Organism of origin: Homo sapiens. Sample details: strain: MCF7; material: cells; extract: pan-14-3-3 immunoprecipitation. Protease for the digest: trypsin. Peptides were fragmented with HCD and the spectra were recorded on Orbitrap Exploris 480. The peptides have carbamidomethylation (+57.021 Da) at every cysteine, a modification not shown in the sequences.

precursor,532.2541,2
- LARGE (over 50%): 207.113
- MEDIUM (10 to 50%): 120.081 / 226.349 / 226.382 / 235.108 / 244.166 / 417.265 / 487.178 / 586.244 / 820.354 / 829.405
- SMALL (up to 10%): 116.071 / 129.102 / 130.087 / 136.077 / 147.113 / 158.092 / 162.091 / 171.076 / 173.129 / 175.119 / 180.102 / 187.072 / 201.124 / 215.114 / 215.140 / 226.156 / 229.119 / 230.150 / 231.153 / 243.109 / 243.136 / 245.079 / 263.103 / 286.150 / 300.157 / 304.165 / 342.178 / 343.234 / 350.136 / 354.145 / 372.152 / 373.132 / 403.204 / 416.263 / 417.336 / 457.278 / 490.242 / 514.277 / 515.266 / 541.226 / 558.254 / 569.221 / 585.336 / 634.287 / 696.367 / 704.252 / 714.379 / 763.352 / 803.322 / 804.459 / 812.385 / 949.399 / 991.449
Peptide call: SFDEQNVPK
Match confidence: 99%
Alternative assignments: none
Modifications: none; Elemental formula: C46H70N12O17; Calculated mass: 1062.4982 Da; Bond coverage: 7 of 8; Source protein: Supervillin (SVIL, O95425); Stretches of unproven order: S1-F2
What each peak is:
- y1, 147.113
- y2, 244.166
- y3, 343.234
- y4, 457.278
- y5, 585.336
- y6, 714.379
- y7, 829.405
- b2, 235.108
- b3, 350.136
- b7, 820.354
- y1-H2O, 129.102
- y1-NH3, 130.087
- y2-H2O, 226.156
- y6-H2O, 696.367
- y7-NH3, 812.385
- b6-NH3, 704.252
- b7-NH3, 803.322
- a2, 207.113
- QN-CO internal, 215.114
- QN internal, 243.109
- DE internal, 245.079
- FD internal, 263.103
- QNV internal, 342.178
- EQN internal, 372.152
- DEQN internal, 487.178
- imm(F), 120.081